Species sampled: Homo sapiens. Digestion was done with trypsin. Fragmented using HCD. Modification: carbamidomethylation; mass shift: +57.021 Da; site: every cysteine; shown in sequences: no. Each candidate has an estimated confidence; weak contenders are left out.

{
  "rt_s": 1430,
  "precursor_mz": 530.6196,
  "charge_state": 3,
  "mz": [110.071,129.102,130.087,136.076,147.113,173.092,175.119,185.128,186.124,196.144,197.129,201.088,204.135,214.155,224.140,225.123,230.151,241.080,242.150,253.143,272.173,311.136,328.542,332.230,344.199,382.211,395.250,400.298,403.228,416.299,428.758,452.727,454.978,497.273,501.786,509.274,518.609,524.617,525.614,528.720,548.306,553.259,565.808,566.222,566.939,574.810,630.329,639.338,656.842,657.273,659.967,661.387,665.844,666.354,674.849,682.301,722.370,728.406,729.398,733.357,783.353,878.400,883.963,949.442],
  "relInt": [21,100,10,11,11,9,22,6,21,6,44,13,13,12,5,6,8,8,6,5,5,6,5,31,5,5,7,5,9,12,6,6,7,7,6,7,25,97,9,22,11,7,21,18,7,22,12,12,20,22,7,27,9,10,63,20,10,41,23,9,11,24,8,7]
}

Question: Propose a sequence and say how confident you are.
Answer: QLAEEETKITDKGK (99%)

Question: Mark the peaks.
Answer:
147.11	y1
204.14	y2
332.23	y3
548.31	y5
661.39	y6
395.25	y7++
574.81	y10++
639.34	y11++
674.85	y12++
242.15	b2
722.37	b13++
129.10	y1-H2O
130.09	y1-NH3
186.12	y2-H2O
501.79	y9-NH3++
565.81	y10-H2O++
630.33	y11-H2O++
665.84	y12-H2O++
224.14	b2-H2O
225.12	b2-NH3
553.26	b5-H2O
682.30	b6-H2O
783.35	b7-H2O
214.16	a2
524.62	p-H2O+++
173.09	internal AE-CO
185.13	internal LA
201.09	internal AE
230.15	internal TK

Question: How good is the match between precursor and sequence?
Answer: Calculated m/z: 530.6175; error: +3.9 ppm.

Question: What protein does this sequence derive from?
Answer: E3 ubiquitin-protein ligase HUWE1 (HUWE1, Q7Z6Z7), residues 2696 to 2709.

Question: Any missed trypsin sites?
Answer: 2, on the C-terminal side of K8 and K12.

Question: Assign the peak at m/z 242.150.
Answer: Ion: b2. m/z: 242.150. Corresponds to the first 2 residues (QL), charge 1+.